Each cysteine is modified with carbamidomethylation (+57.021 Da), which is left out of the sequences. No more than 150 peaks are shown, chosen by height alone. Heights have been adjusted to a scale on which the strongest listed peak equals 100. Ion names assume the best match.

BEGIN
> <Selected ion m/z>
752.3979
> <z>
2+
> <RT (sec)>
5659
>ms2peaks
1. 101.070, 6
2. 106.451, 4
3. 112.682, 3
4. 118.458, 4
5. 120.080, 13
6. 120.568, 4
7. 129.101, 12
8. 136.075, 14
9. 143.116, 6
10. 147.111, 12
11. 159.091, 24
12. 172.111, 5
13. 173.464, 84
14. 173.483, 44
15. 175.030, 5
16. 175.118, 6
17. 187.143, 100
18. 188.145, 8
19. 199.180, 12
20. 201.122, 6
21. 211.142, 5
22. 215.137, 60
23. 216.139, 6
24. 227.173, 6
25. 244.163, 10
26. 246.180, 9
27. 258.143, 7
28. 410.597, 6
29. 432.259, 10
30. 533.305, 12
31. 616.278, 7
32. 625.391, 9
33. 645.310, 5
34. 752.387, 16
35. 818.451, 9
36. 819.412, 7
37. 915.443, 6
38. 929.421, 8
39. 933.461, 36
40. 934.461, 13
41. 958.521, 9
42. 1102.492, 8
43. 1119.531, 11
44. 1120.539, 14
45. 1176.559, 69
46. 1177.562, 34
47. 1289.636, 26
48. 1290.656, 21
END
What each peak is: 147.111 = y1 +K, 246.180 = y2 +V, 432.259 = y3 +W, 533.305 = y4 +T, 933.461 = y8, 1119.531 = y9 +W, 1176.559 = y10 +G, 1289.636 = y11 +L, 215.137 = b2 +TL, 129.101 = y1-H2O, 915.443 = y8-H2O, 187.143 = a2, 752.387 = prec^2, 199.180 = LL-CO internal, 227.173 = LL internal, 159.091 = imm W, 188.145 = a2 iso1, 216.139 = b2 iso1, 934.461 = y8 iso1, 1120.539 = y9 iso1, 1177.562 = y10 iso1
Interpretation: TLLGWDN(deam)GLTWVK - 0.95
Chemical formula: C71H106N16O20
Calculated monoisotopic mass: 1502.7769 Da
Share of listed intensity explained: 61%
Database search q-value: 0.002
Source protein: Microsomal glutathione S-transferase 3 (H4Q32_015161, A0ABQ8LNP9)
Location: 91-103
Species: Labeo rohita
Measured neutral mass: 1502.781 Da
Residues whose order the peaks leave open: T1-L2, D6-L9

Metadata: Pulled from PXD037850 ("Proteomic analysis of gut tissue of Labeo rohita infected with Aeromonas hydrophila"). Material from Labeo rohita was analysed. The sample: material: intestine tissue; treatment: vehicle (PBS injection); time: 48 hours post infection. Protease for the digest: trypsin. Which instrument and fragmentation? Orbitrap Fusion and HCD.